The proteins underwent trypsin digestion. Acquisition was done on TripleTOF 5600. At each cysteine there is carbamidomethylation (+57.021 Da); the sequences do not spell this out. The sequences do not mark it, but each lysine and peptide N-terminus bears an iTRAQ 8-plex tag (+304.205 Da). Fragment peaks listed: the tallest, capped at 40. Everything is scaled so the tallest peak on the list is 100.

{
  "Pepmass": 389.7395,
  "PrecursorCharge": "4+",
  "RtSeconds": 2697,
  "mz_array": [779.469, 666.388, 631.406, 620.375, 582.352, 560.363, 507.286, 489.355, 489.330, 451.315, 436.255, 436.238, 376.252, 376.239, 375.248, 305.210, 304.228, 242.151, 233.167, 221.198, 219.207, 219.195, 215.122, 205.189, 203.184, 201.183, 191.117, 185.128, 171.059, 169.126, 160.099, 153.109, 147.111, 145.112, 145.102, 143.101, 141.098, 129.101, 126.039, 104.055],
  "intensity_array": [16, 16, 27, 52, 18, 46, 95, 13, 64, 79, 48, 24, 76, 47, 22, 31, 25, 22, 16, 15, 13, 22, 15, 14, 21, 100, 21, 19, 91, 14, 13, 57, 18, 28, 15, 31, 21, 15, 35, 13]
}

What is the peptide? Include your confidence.
MAILQIMK
Assignment confidence: confident
Next best: none found

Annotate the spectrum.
{"y1": 451.315, "y2": 582.352, "b1": 436.255, "b2": 507.286, "b3": 620.375, "M immonium": 104.055, "cleaved tag": 305.210}

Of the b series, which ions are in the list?
b1, b2 and b3.

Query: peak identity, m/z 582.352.
m/z 582.352 = y2; the last 2 residues (MK), charge 1+.

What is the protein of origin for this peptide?
Transcription intermediary factor 1-beta (Trim28, Q62318), residues 298 to 305.